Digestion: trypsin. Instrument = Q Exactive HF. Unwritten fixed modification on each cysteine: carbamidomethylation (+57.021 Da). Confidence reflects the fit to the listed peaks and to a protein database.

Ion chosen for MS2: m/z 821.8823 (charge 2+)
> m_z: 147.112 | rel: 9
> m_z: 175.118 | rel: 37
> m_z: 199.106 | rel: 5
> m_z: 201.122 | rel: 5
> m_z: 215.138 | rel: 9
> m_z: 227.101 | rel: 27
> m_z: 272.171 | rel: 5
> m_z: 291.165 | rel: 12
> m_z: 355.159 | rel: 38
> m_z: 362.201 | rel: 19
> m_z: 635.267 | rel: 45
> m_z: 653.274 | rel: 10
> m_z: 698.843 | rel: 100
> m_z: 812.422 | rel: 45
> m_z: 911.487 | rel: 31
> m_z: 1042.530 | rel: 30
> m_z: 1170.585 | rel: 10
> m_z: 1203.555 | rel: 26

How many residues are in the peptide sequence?
A total of 15 residues.

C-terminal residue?
Residue: lysine (K).

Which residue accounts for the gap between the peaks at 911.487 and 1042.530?
For a gap of 131.043, the match is methionine (M), with residue mass 131.040.

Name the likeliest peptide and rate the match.
MDPEQMVAEHIASGK, firm, 99%

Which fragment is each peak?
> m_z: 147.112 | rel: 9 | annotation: y1
> m_z: 175.118 | rel: 37 | annotation: ?
> m_z: 199.106 | rel: 5 | annotation: int PE-CO
> m_z: 201.122 | rel: 5 | annotation: ?
> m_z: 215.138 | rel: 9 | annotation: ?
> m_z: 227.101 | rel: 27 | annotation: int PE
> m_z: 272.171 | rel: 5 | annotation: ?
> m_z: 291.165 | rel: 12 | annotation: y3
> m_z: 355.159 | rel: 38 | annotation: int PEQ
> m_z: 362.201 | rel: 19 | annotation: y4
> m_z: 635.267 | rel: 45 | annotation: ?
> m_z: 653.274 | rel: 10 | annotation: ?
> m_z: 698.843 | rel: 100 | annotation: y13++
> m_z: 812.422 | rel: 45 | annotation: y8
> m_z: 911.487 | rel: 31 | annotation: y9
> m_z: 1042.530 | rel: 30 | annotation: y10
> m_z: 1170.585 | rel: 10 | annotation: y11
> m_z: 1203.555 | rel: 26 | annotation: ?

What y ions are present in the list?
y1, y3, y4, y8, y9, y10, y11 and y13.